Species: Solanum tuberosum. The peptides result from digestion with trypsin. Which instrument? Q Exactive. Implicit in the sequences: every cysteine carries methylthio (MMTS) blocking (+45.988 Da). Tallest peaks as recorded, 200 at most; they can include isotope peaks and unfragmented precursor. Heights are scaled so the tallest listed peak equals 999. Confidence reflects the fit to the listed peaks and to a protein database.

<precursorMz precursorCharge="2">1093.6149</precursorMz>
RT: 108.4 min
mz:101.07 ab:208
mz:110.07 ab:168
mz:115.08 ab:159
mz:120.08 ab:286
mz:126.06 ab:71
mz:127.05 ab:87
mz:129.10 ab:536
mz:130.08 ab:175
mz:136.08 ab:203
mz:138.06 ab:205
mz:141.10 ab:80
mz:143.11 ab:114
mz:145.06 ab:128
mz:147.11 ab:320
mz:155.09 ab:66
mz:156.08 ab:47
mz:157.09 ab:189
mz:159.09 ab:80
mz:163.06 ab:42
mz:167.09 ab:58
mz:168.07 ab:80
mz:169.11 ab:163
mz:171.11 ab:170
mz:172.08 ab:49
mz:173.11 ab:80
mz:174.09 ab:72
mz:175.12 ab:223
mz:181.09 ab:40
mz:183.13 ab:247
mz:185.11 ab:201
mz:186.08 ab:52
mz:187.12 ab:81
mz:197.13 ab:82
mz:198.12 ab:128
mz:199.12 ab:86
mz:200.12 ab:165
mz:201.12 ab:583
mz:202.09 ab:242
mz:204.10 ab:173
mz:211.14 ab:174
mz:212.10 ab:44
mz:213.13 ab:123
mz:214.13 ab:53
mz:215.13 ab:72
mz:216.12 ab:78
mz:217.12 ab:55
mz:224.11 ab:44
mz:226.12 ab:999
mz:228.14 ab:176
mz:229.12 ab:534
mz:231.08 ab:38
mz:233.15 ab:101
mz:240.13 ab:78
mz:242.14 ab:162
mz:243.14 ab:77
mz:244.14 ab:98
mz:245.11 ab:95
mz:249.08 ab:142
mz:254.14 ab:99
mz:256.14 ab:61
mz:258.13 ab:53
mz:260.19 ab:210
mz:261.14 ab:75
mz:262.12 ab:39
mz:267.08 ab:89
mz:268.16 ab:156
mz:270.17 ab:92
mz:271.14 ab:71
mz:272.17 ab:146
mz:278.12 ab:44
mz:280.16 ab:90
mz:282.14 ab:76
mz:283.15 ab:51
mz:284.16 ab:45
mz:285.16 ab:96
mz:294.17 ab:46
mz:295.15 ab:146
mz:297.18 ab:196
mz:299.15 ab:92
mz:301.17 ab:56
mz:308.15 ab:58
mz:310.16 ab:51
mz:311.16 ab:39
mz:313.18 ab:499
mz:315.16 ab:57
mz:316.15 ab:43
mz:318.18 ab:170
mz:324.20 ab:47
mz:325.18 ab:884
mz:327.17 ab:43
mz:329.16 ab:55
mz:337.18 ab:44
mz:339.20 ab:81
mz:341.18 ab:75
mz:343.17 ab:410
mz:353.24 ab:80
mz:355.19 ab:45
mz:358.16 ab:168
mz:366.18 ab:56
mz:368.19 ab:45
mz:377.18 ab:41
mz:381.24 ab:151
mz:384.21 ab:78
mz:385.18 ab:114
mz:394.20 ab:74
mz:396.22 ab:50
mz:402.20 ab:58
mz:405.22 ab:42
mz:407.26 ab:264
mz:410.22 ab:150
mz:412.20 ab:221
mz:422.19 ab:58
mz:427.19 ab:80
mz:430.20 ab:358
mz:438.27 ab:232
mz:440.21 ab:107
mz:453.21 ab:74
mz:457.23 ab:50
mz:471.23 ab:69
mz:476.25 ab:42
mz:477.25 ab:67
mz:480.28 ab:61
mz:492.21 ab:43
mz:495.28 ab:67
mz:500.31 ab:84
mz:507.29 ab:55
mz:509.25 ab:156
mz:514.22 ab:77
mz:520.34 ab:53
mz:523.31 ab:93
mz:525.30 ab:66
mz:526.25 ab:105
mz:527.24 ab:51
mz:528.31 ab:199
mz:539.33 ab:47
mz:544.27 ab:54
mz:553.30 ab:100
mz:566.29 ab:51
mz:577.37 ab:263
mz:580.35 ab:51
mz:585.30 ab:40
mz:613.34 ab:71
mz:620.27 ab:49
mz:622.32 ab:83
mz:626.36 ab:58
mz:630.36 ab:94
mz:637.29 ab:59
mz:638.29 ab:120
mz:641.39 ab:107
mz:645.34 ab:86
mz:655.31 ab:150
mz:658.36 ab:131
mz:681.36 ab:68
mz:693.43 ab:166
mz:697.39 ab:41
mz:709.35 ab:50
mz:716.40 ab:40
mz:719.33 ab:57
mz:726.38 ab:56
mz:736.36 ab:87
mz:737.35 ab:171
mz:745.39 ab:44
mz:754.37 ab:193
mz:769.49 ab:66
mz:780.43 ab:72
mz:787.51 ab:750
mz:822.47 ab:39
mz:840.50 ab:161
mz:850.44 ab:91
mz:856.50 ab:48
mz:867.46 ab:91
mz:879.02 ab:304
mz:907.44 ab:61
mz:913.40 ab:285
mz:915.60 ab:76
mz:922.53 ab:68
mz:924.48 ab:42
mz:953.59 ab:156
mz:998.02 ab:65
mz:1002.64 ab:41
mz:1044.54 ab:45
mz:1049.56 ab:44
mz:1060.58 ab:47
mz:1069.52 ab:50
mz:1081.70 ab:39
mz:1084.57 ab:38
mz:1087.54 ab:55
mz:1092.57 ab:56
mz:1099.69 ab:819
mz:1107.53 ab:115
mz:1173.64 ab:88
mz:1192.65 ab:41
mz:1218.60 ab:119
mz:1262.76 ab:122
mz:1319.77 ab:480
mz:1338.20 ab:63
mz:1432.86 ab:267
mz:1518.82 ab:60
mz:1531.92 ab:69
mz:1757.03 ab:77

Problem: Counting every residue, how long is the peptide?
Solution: The peptide is 20 residues long.

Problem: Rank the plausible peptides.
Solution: DLNSPQVLGYPSKPIGLFIK, 0.99

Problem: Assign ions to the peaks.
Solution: y1 147.11, y2 260.19, y3 407.26, y4 520.34, y5 577.37, y7 787.51, y8 915.60, y9 1002.64, y10 1099.69, y11 1262.76, y12 1319.77, y13 1432.86, y14 1531.92, y16 1757.03, y16++ 879.02, y17++ 922.53, b2 229.12, b4 430.20, b5 527.24, b6 655.31, b7 754.37, b8 867.46, b9 924.48, b10 1087.54, b6-H2O 637.29, b7-H2O 736.36, b7-NH3 737.35, b8-NH3 850.44, b9-NH3 907.44, b10-H2O 1069.52, a2 201.12, a3 315.16, a4 402.20, a7 726.38, int GLF 318.18, int PQVL 438.27, int YPSK 476.25, int PSKPIG 580.35, int PQVLGY 658.36, immonium F 120.08, immonium Y 136.08